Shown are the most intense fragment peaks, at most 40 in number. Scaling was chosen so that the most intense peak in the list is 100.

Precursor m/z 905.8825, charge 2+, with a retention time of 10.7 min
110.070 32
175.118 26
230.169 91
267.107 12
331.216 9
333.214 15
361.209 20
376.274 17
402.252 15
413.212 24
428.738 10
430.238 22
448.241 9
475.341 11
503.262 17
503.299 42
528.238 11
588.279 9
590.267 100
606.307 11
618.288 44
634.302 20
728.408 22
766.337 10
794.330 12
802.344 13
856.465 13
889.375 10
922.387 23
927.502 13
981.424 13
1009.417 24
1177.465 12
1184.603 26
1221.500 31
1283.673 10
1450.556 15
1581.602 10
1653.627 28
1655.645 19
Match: [TMT6plex]-MSGEC[Carbamidomethyl]QSPDC[Carbamidomethyl]PGTR
Estimated probability: 0.99
Monoisotopic mass: 1809.7647 Da | Mass error: -7.9 ppm | Share of listed intensity explained: 58% | Cleavages seen: 9 of 13 | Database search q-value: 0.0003 | Neutral mass: 1809.750 Da | Residues whose order the peaks leave open: G3-E4, P8-D9, P11-T13
Ions assigned:
590.267 → y5
230.169 → cleaved tag
1221.500 → b9
175.118 → y1
1009.417 → b7
413.212 → y4-NH3
922.387 → b6
430.238 → y4
634.302 → b4
361.209 → b1
1450.556 → y13
333.214 → a1
802.344 → y7
981.424 → a7
1177.465 → y10
794.330 → b5
606.307 → a4
766.337 → a5
889.375 → y8
448.241 → b2

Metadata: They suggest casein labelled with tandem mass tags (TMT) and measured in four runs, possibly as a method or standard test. Enzyme: trypsin. Fragmentation was carried out by HCD.